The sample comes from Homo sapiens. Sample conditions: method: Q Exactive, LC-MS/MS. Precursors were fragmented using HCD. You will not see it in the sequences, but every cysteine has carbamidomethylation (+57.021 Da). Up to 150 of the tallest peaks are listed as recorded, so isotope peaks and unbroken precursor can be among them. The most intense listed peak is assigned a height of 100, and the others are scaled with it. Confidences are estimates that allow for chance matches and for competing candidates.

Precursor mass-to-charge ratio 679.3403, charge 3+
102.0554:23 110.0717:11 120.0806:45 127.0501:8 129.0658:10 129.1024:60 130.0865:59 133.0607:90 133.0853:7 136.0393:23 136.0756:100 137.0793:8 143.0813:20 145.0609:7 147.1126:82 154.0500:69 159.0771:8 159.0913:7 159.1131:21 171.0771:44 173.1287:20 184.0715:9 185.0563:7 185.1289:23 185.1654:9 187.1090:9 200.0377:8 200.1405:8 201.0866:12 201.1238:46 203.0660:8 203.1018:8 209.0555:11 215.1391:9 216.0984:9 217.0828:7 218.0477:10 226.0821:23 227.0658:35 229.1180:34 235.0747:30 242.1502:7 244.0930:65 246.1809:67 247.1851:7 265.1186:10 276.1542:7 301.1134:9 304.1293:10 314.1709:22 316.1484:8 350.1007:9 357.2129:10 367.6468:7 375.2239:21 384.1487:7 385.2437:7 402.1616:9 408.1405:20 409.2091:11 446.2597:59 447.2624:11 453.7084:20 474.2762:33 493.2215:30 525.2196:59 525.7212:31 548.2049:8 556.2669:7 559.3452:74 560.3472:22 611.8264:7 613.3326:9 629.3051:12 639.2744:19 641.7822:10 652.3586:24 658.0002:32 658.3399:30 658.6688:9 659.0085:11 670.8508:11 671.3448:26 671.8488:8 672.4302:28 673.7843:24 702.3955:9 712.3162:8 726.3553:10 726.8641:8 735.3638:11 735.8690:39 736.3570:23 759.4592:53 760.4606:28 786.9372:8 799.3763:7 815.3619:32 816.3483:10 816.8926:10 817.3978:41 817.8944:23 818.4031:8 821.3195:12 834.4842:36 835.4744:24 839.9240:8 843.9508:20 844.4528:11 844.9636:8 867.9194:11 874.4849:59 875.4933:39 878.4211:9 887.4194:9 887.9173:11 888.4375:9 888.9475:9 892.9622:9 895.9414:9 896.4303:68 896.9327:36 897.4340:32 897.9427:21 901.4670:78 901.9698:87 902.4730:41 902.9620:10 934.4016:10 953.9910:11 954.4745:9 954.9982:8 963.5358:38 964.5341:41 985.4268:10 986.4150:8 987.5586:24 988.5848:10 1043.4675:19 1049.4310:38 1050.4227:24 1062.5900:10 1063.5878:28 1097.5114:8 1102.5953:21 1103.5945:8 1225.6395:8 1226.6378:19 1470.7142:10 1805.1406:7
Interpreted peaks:
147.11 y1 +K
246.18 y2 +V
375.22 y3 +E
446.26 y4 +A
559.35 y5 +I
672.43 y6 +I
759.46 y7 +S
874.48 y8 +D
1102.60 y10 +DL
786.94 y14(2+)
843.95 y15(2+) +N
901.47 y16(2+) +D
235.07 b2 +SM(ox)
350.10 b3 +D
367.65 b6(2+) +NNR
821.32 b7 +S
934.40 b8 +L
1049.43 b9 +D
525.22 b9(2+)
639.27 b11(2+) +LD
129.10 y1-H2O
130.09 y1-NH3
357.21 y3-H2O
892.96 y16-NH3(2+)
171.08 b2-CH4SO
402.16 b7-H2O(2+)
985.43 b9-CH4SO
673.78 b12-H2O(2+)
658.00 precursor-CH4SO(3+)
314.17 internal-IAE
316.15 internal-SLD
385.24 internal-SIIA
102.06 imm. E
247.19 y2 13C
447.26 y4 13C
525.72 b9(2+) 13C
560.35 y5 13C
658.34 precursor-CH4SO(3+) 13C
658.67 precursor-CH4SO(3+) 13C2
659.01 precursor-CH4SO(3+) 13C3
760.46 y7 13C
844.45 y15(2+) 13C
875.49 y8 13C
901.97 y16(2+) 13C
902.47 y16(2+) 13C2
1103.59 y10 13C
Candidate peptides: {"SM(ox)DNNRSLDLDSIIAEVK": "99%"}
Formula: C83H142N24O33S; Calculated mass: 2034.9892 Da; Mass error: +4.9 ppm; Explained intensity: 42%; Cleavages seen: 15 of 17; Source protein: Keratin, type II cytoskeletal 1 (KRT1, P04264); Location: 338-355; Species: Homo sapiens; Measured neutral mass: 2034.999 Da; Order taken from the database: S1-M2, N5-R6